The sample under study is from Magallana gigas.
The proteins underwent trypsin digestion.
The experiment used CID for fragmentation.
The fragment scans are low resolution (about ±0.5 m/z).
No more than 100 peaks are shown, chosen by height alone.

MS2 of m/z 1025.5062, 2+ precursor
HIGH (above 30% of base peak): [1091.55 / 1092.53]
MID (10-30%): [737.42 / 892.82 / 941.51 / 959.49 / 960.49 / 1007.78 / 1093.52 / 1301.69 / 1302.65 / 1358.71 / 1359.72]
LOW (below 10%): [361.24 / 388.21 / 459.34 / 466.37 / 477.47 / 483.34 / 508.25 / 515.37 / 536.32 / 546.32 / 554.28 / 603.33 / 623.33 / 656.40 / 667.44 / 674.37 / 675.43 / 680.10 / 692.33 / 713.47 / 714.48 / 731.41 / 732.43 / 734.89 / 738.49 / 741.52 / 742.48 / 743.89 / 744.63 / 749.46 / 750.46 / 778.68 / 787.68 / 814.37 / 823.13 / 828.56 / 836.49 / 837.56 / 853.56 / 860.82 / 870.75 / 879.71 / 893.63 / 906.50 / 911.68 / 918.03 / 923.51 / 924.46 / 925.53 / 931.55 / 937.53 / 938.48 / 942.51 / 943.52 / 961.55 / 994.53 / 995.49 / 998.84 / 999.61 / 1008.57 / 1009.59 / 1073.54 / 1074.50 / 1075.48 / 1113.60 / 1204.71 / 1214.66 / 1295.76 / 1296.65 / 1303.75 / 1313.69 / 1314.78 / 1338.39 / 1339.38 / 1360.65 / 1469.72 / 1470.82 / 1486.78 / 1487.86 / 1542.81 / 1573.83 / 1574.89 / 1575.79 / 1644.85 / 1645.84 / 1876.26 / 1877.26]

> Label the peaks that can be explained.
y_2 at 361.24, b_3-H2O at 388.21, b_4-H2O at 459.34, y_3 at 508.25, y_4 at 623.33, b_6-H2O at 674.37, y_12^2+ at 680.10, b_6 at 692.33, b_7-H2O at 731.41, y_5 at 737.42, y_5 isotope at 738.49, b_7 at 749.46, b_7 isotope at 750.46, y_15^2+ at 823.13, y_6 at 836.49, y_6 isotope at 837.56, y_16^2+ at 879.71, a_9 at 931.55, y_7 at 937.53, y_7 isotope at 938.48, b_9-H2O at 941.51, b_9 at 959.49, b_9 isotope at 960.49, y_8 at 994.53, y_8 isotope at 995.49, y_9-H2O at 1073.54, y_9 at 1091.55, y_9 isotope at 1092.53, b_11 at 1113.60, b_12 at 1214.66, b_13-NH3 at 1296.65, y_11 at 1301.69, y_11 isotope at 1302.65, b_13 at 1313.69, b_13 isotope at 1314.78, y_12 at 1358.71, y_12 isotope at 1359.72, y_13 at 1486.78, y_13 isotope at 1487.86, b_15 at 1542.81, y_14 at 1573.83, y_14 isotope at 1574.89

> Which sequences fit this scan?
EYIASQGPLPGTVNDFWR
Confidence in the match: 99%

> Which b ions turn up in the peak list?
b6, b7, b9, b11, b12, b13 and b15.

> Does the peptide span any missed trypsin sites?
No.

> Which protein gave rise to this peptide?
protein-tyrosine-phosphatase (A0A8W8J8L1), residues 917 to 934 (other genes whose proteins hold it: 2).

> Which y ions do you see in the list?
y2, y3, y4, y5, y6, y7, y8, y9, y11, y12, y13, y14, y15 and y16.